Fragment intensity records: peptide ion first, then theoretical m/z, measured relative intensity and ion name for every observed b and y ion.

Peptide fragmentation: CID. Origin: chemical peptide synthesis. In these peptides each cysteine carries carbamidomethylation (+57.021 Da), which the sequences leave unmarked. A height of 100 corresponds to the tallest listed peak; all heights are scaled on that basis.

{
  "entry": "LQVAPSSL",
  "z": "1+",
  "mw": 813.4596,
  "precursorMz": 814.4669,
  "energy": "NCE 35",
  "mz_values": [242.1499,306.1660,341.2183,403.2187,412.2554,474.2558,509.3082,573.3243,596.3402,683.3723,701.3828],
  "intensity_values": [3,2,6,100,14,29,2,13,6,28,2],
  "ann": ["b2","y3","b3","y4","b4","y5","b5","y6","b6","b7","y7"]
}

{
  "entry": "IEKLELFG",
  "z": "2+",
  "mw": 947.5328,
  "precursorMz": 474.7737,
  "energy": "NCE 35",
  "mz_values": [223.1077,243.1339,336.1918,353.7103,371.2289,418.2316,437.2577,465.2344,578.3184,706.4134,726.4396],
  "intensity_values": [100,7,12,15,2,2,27,10,8,18,8],
  "ann": ["y2","b2","y3","y6++","b3","y7++","b7++","y4","y5","y6","b6"]
}

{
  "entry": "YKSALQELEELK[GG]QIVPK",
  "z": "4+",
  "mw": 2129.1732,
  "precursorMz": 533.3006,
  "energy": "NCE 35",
  "mz_values": [228.6627,244.1656,282.1630,292.1656,343.2340,346.1923,356.8853,379.1976,399.8994,410.7136,413.7609,437.5941,450.2347,456.3181,467.2556,470.3029,480.6083,516.2752,523.2945,558.9614,560.9892,563.3188,584.3766,596.2982,596.6561,599.3455,613.6789,629.6789,652.8403,655.8876,662.0298,691.3774,720.4089,773.9092,784.4381,820.4199,826.5145,837.9385,840.9802,876.4987,894.4805,933.5040,939.5986,944.0148,984.0622,1062.5466,1068.6411,1197.6837],
  "intensity_values": [2,54,14,16,36,38,2,2,9,23,30,18,10,28,29,17,5,39,39,15,27,27,39,15,15,80,15,12,13,100,8,12,86,12,16,15,5,24,2,2,8,3,1,1,1,1,4,5],
  "ann": ["y4++","y2","b5++","b2","y3","b6++","y8+++","b3","y9+++","b7++","y6++","y10+++","b4","y4","b8++","y7++","y11+++","b12+++","y12+++","b13+++","y13+++","b5","y5","b10++","b14+++","y9++","y15+++","b15+++","b11++","y10++","b16+++","b6","y11++","b12++","y12++","b7","y6","b13++","y13++","y14++","b14++","b8","y7","b15++","y16++","b9","y8","y9"]
}

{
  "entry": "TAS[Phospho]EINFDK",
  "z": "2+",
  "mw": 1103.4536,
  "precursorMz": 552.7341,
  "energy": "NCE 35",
  "mz_values": [173.0921,262.1397,340.0904,383.1925,409.2082,466.6917,469.1330,502.2102,523.2511,582.2171,636.3351,696.2600,765.3777,843.3284,932.3761,958.3553,1003.4132],
  "intensity_values": [24,17,5,2,33,13,11,31,68,8,31,7,18,11,100,9,3],
  "ann": ["b2","y2","b3","y6++","y3","y7++","b4","y8++","y4","b5","y5","b6","y6","b7","y7","b8","y8"]
}

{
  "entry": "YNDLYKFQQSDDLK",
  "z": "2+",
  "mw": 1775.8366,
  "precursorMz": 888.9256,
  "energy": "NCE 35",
  "mz_values": [278.1135,375.2238,393.1405,417.2036,472.7292,490.2508,506.2245,536.7585,554.7853,577.2828,600.7878,636.3170,644.3038,669.2878,692.8590,705.3414,750.3724,759.3308,797.3828,807.3939,815.8728,833.4000,944.4512,980.4683,1072.5098,1108.5634,1271.6266,1384.7107,1499.7377,1613.7805,1630.7384],
  "intensity_values": [6,3,44,1,2,2,13,1,6,1,3,13,1,16,49,29,45,3,4,19,30,23,35,5,6,100,61,10,4,1,5],
  "ann": ["b2","y3","b3","y7++","b7++","y4","b4","b8++","y9++","y5","b9++","y10++","b10++","b5","y11++","y6","y12++","b12++","b6","y13++","b13++","y7","b7","y8","b8","y9","y10","y11","y12","y13","b13"]
}

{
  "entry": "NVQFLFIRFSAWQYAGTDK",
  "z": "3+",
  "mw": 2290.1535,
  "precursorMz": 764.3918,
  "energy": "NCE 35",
  "mz_values": [262.1397,342.1772,391.6876,420.2089,484.7273,489.2456,491.2460,509.7953,520.2458,563.7618,583.3295,602.3297,626.8455,637.2960,654.3093,662.3641,715.3466,749.3981,755.4037,771.8886,782.3679,819.4330,845.4229,862.4822,900.9647,901.9648,936.4832,964.9940,968.4472,975.4991,1015.5178,1018.5833,1039.4844,1089.0625,1126.5164,1165.6517,1252.6837,1273.5848,1323.7208],
  "intensity_values": [1,4,2,4,3,4,3,5,4,1,3,5,7,5,13,6,13,24,38,3,7,7,19,4,4,11,16,3,12,41,7,4,100,2,2,1,1,1,3],
  "ann": ["y2","b3","y7++","y4","y8++","b4","y5","b8++","y9++","y10++","b9++","b5","b10++","y11++","y6","b11++","y12++","b6","b12++","y13++","y7","b13++","y14++","b7","b14++","y15++","b15++","b16++","y8","y16++","b17++","b8","y9","y18++","y10","b9","b10","y11","b11"]
}

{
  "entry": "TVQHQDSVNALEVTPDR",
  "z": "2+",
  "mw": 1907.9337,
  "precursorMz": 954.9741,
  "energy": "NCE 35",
  "mz_values": [290.1459,329.1819,387.1987,448.2170,466.2408,488.2463,587.3148,594.2994,597.2991,658.3281,661.8204,709.3264,711.3546,716.3574,722.3574,761.8784,790.8868,796.3584,810.4048,829.4414,854.9161,867.9183,895.4268,900.4785,904.4503,1009.4697,1014.5214,1080.5068,1113.5898,1193.5909,1200.6219,1315.6488,1322.6335,1421.7019,1443.7074,1522.7496,1580.7664,1708.8250,1734.8293],
  "intensity_values": [2,2,47,2,17,81,44,25,2,1,2,34,1,61,1,3,100,10,2,34,21,2,20,27,5,18,70,27,20,44,63,78,44,86,41,39,18,2,15],
  "ann": ["y2","b3","y3","b8++","b4","y4","y5","b5","b11++","y12++","b12++","b6","b13++","y6","y13++","b14++","y14++","b7","b15++","y7","y15++","b16++","b8","y8","y16++","b9","y9","b10","y10","b11","y11","y12","b12","b13","y13","b14","y14","y15","b16"]
}

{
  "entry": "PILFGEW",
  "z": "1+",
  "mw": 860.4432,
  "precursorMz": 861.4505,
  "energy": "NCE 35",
  "mz_values": [324.2282,334.1397,391.1612,471.2966,528.3181,538.2296,651.3137,657.3607,764.3978],
  "intensity_values": [13,14,3,23,13,24,30,100,1],
  "ann": ["b3","y2","y3","b4","b5","y4","y5","b6","y6"]
}

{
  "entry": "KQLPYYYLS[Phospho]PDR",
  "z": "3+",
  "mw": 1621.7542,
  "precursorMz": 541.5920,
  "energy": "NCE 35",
  "mz_values": [175.1190,185.6261,194.1030,257.1608,277.6021,290.1459,315.6841,334.1442,370.2449,387.1987,397.2158,415.6758,467.2976,478.7475,497.2075,535.2895,554.1970,578.7392,618.7886,627.2656,630.3610,667.2811,683.8076,724.8285,747.8369,793.4243,830.3444,956.4876,993.4077,1069.5717],
  "intensity_values": [8,2,2,3,7,6,5,49,58,44,29,99,13,76,98,8,88,10,6,100,53,71,35,5,6,72,39,37,19,2],
  "ann": ["y1","b3++","y3++","b2","y4++","y2","b5++","y5++","b3","y3","b6++","y6++","b4","b7++","y7++","b8++","y4","y8++","b9++","y9++","b5","y5","y10++","b11++","y11++","b6","y6","b7","y7","b8"]
}

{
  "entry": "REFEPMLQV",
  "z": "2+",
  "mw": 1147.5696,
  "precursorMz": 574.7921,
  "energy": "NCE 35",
  "mz_values": [246.1448,330.1610,359.2289,395.6812,433.2194,452.2233,516.2526,562.2620,587.3221,716.3647,790.3552,903.4393,1031.4979],
  "intensity_values": [9,2,5,2,2,50,100,23,17,1,25,31,4],
  "ann": ["y2","b5++","y3","b6++","b3","b7++","b8++","b4","y5","y6","b6","b7","b8"]
}

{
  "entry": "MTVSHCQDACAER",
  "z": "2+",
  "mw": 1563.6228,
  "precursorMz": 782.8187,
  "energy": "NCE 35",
  "mz_values": [304.1616,375.1987,419.1959,505.1949,515.7077,535.2293,556.2548,573.7244,606.2664,617.2404,666.7746,695.7629,716.2855,717.2985,721.2933,844.3440,849.3519,959.3710,1009.3826,1030.4081,1146.4415,1190.4387,1233.4735,1261.4758,1332.5420,1390.5184],
  "intensity_values": [2,7,2,1,2,13,14,46,75,79,44,1,12,19,21,6,33,50,100,10,34,6,31,4,4,14],
  "ann": ["y2","y3","b4","y8++","b9++","y4","b5","y9++","y5","y10++","y11++","b12++","b6","y12++","y6","b7","y7","b8","y8","b9","y9","b10","y10","b11","y11","b12"]
}